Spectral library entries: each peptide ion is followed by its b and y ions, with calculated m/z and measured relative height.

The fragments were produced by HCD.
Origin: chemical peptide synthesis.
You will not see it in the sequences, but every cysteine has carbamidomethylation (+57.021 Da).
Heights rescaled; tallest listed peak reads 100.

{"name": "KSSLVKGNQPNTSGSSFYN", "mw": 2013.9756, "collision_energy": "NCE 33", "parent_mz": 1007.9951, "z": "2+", "ions": [[133.061,27,"y1"],[216.134,15,"b2"],[296.124,100,"y2"],[303.166,10,"b3"],[416.250,26,"b4"],[443.193,17,"y3"],[515.319,74,"b5"],[530.225,6,"y4"],[577.320,5,"b11^2"],[627.844,4,"b12^2"],[643.414,46,"b6"],[671.360,5,"b13^2"],[674.278,4,"y6"],[699.870,6,"b14^2"],[700.435,8,"b7"],[761.310,13,"y7"],[786.902,10,"b16^2"],[814.478,30,"b8"],[860.437,14,"b17^2"],[941.968,9,"b18^2"],[942.537,81,"b9"],[1073.453,32,"y10"],[1153.632,12,"b11"],[1254.680,7,"b12"],[1341.712,5,"b13"],[1398.734,4,"b14"]]}

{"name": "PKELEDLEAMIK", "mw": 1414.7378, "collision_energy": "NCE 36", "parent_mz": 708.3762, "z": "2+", "ions": [[147.113,67,"y1"],[226.155,100,"b2"],[260.197,49,"y2"],[355.198,77,"b3"],[391.237,32,"y3"],[413.221,2,"b7^2"],[462.274,55,"y4"],[468.282,13,"b4"],[477.743,6,"b8^2"],[513.261,8,"b9^2"],[591.317,18,"y5"],[597.324,14,"b5"],[659.850,24,"y11^2"],[704.401,32,"y6"],[712.351,15,"b6"],[819.428,30,"y7"],[825.435,15,"b7"],[948.471,37,"y8"],[954.478,14,"b8"],[1025.515,46,"b9"],[1061.555,45,"y9"],[1156.555,26,"b10"],[1190.597,52,"y10"],[1318.692,8,"y11"]]}

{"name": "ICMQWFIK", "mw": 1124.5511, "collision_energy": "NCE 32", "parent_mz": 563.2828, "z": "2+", "ions": [[147.113,35,"y1"],[260.197,20,"y2"],[274.122,49,"b2"],[405.162,3,"b3"],[407.265,25,"y3"],[506.741,17,"y7^2"],[533.221,4,"b4"],[593.345,27,"y4"],[719.300,3,"b5"],[721.403,26,"y5"],[852.444,100,"y6"],[866.369,5,"b6"],[1012.474,94,"y7"]]}

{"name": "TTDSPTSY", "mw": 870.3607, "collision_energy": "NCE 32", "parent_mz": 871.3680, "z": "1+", "ions": [[182.081,9,"y1"],[203.103,19,"b2"],[269.113,28,"y2"],[318.130,15,"b3"],[370.161,15,"y3"],[405.162,22,"b4"],[467.214,100,"y4"],[502.214,7,"b5"],[554.246,12,"y5"],[603.262,5,"b6"],[690.294,3,"b7"]]}

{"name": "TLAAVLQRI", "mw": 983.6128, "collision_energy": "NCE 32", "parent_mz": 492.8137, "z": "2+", "ions": [[215.139,37,"b2"],[286.176,17,"b3"],[288.203,3,"y2"],[314.711,1,"y5^2"],[357.213,6,"b4"],[416.262,11,"y3"],[529.346,27,"y4"],[628.414,25,"y5"],[699.451,34,"y6"],[770.488,100,"y7"],[883.572,2,"y8"]]}

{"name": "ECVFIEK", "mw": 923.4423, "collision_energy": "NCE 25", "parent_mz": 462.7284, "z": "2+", "ions": [[147.113,15,"y1"],[276.155,38,"y2"],[290.081,11,"b2"],[318.192,4,"y5^2"],[389.149,3,"b3"],[389.239,41,"y3"],[398.207,8,"y6^2"],[536.308,100,"y4"],[635.376,64,"y5"],[795.407,6,"y6"]]}

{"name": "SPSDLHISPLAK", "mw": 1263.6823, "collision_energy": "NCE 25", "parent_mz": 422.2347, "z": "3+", "ions": [[147.113,15,"y1"],[185.092,23,"b2"],[218.150,10,"y2"],[319.151,8,"b6^2"],[375.693,8,"b7^2"],[383.235,23,"y7^2"],[387.151,8,"b4"],[419.209,5,"b8^2"],[428.287,15,"y4"],[439.777,38,"y8^2"],[467.735,5,"b9^2"],[497.290,8,"y9^2"],[515.319,23,"y5"],[540.806,100,"y10^2"],[589.332,41,"y11^2"],[628.403,18,"y6"],[637.294,5,"b6"],[765.462,5,"y7"]]}

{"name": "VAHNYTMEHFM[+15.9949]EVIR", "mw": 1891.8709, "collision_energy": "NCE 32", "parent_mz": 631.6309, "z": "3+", "ions": [[171.113,23,"b2"],[175.119,59,"y1"],[288.203,15,"y2"],[308.172,67,"b3"],[387.271,21,"y3"],[405.713,8,"y6^2"],[422.215,15,"b4"],[474.242,36,"y7^2"],[516.314,44,"y4"],[538.763,5,"y8^2"],[542.237,26,"b9^2"],[585.278,13,"b5"],[604.284,23,"y9^2"],[654.807,38,"y10^2"],[663.349,33,"y5"],[686.326,10,"b6"],[736.339,56,"y11^2"],[753.811,10,"b12^2"],[793.361,100,"y12^2"],[810.418,54,"y6"],[817.366,5,"b7"],[861.890,26,"y13^2"],[897.409,8,"y14^2"],[946.409,23,"b8"],[947.477,23,"y7"],[1076.519,15,"y8"],[1083.468,5,"b9"],[1207.560,8,"y9"],[1308.608,5,"y10"]]}

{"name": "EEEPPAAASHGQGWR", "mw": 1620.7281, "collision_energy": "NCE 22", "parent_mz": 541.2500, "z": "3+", "ions": [[259.092,7,"b2"],[388.135,5,"b3"],[414.199,3,"y7^2"],[449.718,14,"y8^2"],[485.236,14,"y9^2"],[520.755,7,"y10^2"],[569.281,45,"y11^2"],[603.300,1,"y5"],[617.807,100,"y12^2"],[682.329,16,"y13^2"],[746.850,3,"y14^2"]]}